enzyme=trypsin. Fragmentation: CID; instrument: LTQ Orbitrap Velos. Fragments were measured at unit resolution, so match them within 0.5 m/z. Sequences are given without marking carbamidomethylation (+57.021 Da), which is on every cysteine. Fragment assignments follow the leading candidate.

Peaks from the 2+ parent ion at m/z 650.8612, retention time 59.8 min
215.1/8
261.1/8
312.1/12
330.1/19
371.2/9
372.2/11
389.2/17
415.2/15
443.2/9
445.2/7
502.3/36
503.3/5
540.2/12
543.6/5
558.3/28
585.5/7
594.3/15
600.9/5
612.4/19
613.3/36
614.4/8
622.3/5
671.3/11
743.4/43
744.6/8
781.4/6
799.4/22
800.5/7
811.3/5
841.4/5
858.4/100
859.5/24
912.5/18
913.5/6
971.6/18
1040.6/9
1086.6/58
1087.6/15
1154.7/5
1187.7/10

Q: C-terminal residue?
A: Residue: lysine (K).

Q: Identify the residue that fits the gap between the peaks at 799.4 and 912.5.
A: The residue mass of leucine or isoleucine (L/I) is 113.1, which matches the gap of 113.1.

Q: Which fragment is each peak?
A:
- 215.1: b2
- 261.1: y2
- 312.1: b3-H2O
- 330.1: b3
- 371.2: y3-H2O
- 372.2: y3-NH3 or y6++
- 389.2: y3
- 415.2: a4
- 443.2: b4
- 502.3: y4
- 503.3: y4 iso1
- 540.2: b5-H2O
- 543.6: y9++
- 558.3: b5
- 585.5: y10-H2O++
- 594.3: y10++
- 612.4: y5-H2O
- 613.3: y5-NH3
- 614.4: y5-NH3 iso1
- 671.3: b6
- 743.4: y6
- 744.6: y6 iso1
- 781.4: b7-H2O
- 799.4: b7
- 800.5: b7 iso1
- 841.4: y7-NH3
- 858.4: y7
- 859.5: y7 iso1
- 912.5: b8
- 913.5: b8 iso1
- 971.6: y8
- 1040.6: b9
- 1086.6: y9
- 1087.6: y9 iso1
- 1154.7: b10
- 1187.7: y10

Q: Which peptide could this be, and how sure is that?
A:
1. ITDIDIQIQNK (confidence 99%)

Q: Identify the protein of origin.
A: Hypoxanthine phosphoribosyltransferase (hpt, Q601T4, Mesomycoplasma hyopneumoniae), residues 84 to 94.

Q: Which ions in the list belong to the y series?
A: y2, y3, y4, y6, y7, y8, y9 and y10.